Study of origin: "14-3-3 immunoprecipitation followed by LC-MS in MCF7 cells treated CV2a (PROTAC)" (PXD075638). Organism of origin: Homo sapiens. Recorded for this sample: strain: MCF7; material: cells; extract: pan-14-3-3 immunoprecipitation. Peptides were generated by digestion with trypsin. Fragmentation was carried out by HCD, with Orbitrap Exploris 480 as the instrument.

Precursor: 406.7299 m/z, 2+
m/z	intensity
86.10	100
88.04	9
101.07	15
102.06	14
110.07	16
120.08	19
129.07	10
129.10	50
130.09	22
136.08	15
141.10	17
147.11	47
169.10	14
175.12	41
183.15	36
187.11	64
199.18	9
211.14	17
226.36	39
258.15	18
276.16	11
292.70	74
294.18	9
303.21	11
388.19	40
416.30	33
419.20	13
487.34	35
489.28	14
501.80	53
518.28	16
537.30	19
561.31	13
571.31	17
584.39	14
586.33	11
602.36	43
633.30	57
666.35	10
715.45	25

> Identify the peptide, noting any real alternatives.
QLPPTEK [fairly high]

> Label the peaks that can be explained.
86.10 immonium L/I, 129.10 y1-H2O, 147.11 y1, 130.09 y1-NH3, 537.30 b5, 258.15 y2-H2O, 571.31 y5, 101.07 a1, 102.06 immonium E, 276.16 y2, 666.35 b6
Likely interfering peptide: DVFRDPALKR (3+, m/z 406.23): 175.12 y1, 303.21 y2, 416.30 y3, 487.34 y4, 518.28 b4, 584.39 y5, 633.30 b5